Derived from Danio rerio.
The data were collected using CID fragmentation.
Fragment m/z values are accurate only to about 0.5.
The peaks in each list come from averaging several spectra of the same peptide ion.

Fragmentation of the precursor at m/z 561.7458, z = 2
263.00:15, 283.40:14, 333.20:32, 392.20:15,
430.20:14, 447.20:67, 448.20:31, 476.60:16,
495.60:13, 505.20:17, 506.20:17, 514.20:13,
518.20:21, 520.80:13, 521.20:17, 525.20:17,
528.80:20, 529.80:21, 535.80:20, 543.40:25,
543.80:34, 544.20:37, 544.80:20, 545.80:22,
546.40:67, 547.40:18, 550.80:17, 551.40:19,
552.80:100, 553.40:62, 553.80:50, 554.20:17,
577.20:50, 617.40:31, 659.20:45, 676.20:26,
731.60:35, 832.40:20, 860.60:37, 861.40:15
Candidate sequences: {"DM[+15.9949]ENAVNTGR": "99%"}
Mods: oxidation on M2
Theoretical neutral mass: 1121.4771 Da
Bonds covered: 6 of 9
Stretches of unproven order: D1-M2, T8-R10
Fragment assignments: y_3 (333.20); y_4 (447.20); y_5 (546.40); y_6 (617.40); y_7 (731.60); y_8 (860.60); b_2 (263.00); b_3 (392.20); b_5 (577.20); b_6 (676.20); y_4-17 (430.20); parent-18(2+) (552.80); y_5 M+1 (547.40); y_8 M+1 (861.40)